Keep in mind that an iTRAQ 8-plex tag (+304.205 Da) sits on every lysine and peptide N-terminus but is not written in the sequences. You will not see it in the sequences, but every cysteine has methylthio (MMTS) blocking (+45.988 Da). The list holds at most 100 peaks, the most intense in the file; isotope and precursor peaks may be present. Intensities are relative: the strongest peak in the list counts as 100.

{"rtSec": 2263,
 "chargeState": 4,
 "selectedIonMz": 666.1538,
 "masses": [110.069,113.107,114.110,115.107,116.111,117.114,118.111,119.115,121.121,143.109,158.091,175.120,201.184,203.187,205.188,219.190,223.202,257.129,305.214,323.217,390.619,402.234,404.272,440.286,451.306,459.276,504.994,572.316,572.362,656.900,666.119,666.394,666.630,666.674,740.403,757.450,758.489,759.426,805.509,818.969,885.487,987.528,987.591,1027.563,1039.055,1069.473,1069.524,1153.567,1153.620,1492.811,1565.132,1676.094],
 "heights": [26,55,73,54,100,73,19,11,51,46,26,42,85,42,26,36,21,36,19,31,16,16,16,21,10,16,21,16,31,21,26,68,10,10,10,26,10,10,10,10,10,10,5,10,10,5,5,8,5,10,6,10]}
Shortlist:
1) KKPFVYTQGQAVLNR, probability 0.90
Mods: only the fixed ones
Elemental formula: C101[13C]21H201N32[15N]3O30
Calculated monoisotopic mass: 2660.5894 Da
Intensity explained: 46%
Bonds covered: 6 of 14
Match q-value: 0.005
Protein match: Aminopeptidase B (RNPEP, Q9H4A4)
Position in protein: 162-176
Organism: Homo sapiens
Neutral mass: 2660.586 Da
Order taken from the database: K1-K2, P3-Y6, G9-Q10, A11-N14
Peak labels:
116.111 → reporter ion
117.114 → reporter ion
114.110 → reporter ion
113.107 → reporter ion
115.107 → reporter ion
121.121 → reporter ion
175.120 → y1
572.362 → y5
158.091 → y1-NH3
757.450 → y7
118.111 → reporter ion
390.619 → b2^3
119.115 → reporter ion
740.403 → y7-NH3
885.487 → y8
1492.811 → y13
1676.094 → b6

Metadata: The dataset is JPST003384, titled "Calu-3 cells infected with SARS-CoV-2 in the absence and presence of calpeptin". The specimen is from Homo sapiens. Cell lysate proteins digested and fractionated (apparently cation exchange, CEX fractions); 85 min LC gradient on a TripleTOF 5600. Sample conditions: strain: Calu-3; material: cells. Cleavage enzyme: trypsin. Source instrument: TripleTOF 5600.